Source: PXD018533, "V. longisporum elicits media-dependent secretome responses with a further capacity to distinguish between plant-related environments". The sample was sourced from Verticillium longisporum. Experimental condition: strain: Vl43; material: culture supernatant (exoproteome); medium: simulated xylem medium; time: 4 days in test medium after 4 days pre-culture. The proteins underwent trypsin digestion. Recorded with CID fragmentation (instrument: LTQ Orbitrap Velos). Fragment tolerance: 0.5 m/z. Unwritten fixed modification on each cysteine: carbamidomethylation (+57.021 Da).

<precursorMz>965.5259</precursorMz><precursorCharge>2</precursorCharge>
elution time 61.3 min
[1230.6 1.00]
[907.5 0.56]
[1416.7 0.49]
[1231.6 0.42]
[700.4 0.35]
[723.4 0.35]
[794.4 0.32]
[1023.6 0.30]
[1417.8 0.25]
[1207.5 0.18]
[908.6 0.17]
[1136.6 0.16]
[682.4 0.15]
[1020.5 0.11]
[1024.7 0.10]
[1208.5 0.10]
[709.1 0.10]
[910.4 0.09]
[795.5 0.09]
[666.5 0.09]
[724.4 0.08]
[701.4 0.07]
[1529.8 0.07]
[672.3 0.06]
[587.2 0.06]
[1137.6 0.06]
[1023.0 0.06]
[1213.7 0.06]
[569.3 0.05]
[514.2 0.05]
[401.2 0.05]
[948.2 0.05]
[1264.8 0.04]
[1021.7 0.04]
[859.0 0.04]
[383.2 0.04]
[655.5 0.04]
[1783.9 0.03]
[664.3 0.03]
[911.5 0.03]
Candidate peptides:
  ITGEIWPLILAGGNSNFK (high)
PTMs: none; Formula: C90H140N22O25; Matched intensity: 95%; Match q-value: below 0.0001; Precursor neutral mass: 1929.037 Da
Peak annotations:
m/z 1230.6: y12
m/z 907.5: y9
m/z 1416.7: y13
m/z 1231.6: y12 isotope
m/z 700.4: b6
m/z 723.4: y7
m/z 794.4: y8
m/z 1023.6: b9
m/z 1417.8: y13 isotope
m/z 1207.5: b11
m/z 908.6: y9 isotope
m/z 1136.6: b10
m/z 682.4: b6-H2O
m/z 1020.5: y10
m/z 1024.7: b9 isotope
m/z 1208.5: b11 isotope
m/z 709.1: y13++
m/z 910.4: b8
m/z 795.5: y8 isotope
m/z 666.5: y6
m/z 724.4: y7 isotope
m/z 701.4: b6 isotope
m/z 1529.8: y14
m/z 672.3: a6
m/z 1137.6: b10 isotope
m/z 1213.7: y12-NH3
m/z 514.2: b5
m/z 401.2: b4
m/z 1264.8: b12
m/z 1021.7: y10 isotope
m/z 383.2: b4-H2O
m/z 1783.9: b17
m/z 911.5: b8 isotope